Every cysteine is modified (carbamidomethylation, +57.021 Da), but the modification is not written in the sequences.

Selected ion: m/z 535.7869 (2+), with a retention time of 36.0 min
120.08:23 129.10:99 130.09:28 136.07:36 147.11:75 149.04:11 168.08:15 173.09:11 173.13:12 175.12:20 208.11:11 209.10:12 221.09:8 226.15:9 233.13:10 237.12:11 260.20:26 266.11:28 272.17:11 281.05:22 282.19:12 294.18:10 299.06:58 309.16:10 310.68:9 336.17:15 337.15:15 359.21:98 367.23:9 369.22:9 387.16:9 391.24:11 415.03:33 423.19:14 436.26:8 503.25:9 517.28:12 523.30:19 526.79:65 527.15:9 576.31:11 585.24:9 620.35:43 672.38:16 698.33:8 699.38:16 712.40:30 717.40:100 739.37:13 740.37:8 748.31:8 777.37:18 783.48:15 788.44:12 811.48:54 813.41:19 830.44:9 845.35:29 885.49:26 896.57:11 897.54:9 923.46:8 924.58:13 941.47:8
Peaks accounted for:
175.12: y1
369.22: y3
523.30: y5
620.35: y6
310.68: y6++
717.40: y7
359.21: y7++
788.44: y8
885.49: y9
168.08: b2-H2O
266.11: b3-NH3
336.17: b4-H2O
337.15: b4-NH3
526.79: precursor-H2O++
517.28: internal PAPPPG
Candidates, best first: {"QGPAPPPGPPR": "confident"}
Modifications: none | Calculated monoisotopic mass: 1069.5669 Da | Bond coverage: 7 of 10 | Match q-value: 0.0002 | Residues whose order the peaks leave open: Q1-G2, P7-G8

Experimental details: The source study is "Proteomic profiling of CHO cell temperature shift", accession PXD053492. This sample is of Cricetulus griseus origin. Sample conditions: strain: CHO-K1 (monoclonal antibody producing); material: cells; medium: SFM-II; treatment: temperature shift to 31 °C. Peptides were generated by digestion with trypsin. Instrument: Orbitrap Eclipse; fragmentation: HCD.